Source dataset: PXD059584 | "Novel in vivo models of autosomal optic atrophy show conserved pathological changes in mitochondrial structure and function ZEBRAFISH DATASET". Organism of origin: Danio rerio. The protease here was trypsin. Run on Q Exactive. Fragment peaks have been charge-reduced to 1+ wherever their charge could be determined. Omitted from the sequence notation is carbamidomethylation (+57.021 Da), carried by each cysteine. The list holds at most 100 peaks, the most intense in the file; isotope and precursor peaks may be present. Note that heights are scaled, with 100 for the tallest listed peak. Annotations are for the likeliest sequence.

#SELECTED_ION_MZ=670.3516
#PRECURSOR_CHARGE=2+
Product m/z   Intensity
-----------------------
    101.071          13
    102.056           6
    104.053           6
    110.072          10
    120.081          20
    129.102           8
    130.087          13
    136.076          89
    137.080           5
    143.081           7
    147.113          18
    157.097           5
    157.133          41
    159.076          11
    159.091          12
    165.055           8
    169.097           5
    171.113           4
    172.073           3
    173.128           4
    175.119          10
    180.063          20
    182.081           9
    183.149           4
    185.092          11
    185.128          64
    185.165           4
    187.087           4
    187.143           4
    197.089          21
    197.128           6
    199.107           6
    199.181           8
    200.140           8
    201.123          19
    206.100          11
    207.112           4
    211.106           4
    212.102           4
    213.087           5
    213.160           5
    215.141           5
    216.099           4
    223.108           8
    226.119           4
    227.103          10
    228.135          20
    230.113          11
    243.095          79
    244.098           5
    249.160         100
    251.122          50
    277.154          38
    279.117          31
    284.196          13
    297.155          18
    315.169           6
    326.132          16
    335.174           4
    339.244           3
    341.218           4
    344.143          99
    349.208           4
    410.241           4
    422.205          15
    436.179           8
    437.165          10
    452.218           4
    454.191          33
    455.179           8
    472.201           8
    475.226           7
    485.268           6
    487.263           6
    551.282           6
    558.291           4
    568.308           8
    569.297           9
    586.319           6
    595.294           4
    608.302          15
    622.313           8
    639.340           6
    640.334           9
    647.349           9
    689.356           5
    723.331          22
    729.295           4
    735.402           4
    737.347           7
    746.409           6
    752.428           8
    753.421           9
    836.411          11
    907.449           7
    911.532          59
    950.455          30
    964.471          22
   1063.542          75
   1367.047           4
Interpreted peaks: immonium M = 104.053, y1-H2O = 129.102, y1-NH3 = 130.087, immonium Y = 136.076, immonium Y isotope = 137.080, y1 = 147.113, a2 = 249.160, b2 = 277.154, y3 = 335.174, int(ILN) = 341.218, y4 = 422.205, y6 = 608.302, y7 = 723.331, y8 = 836.411, y9 = 950.455, y10 = 1063.542
Likeliest peptide: YILNLDSVSGMK 0.99
Mods: none
Molecular formula: C59H98N14O19S
Monoisotopic mass: 1338.6853 Da
Backbone bonds with an ion: 8 of 11
From protein: Titin isoform X1 (ttn.1, A0AC58GHJ4)
Protein positions: 14086-14097
Precursor neutral mass: 1338.689 Da
Residues the ladder does not order: Y1-I2, S7-V8, G10-M11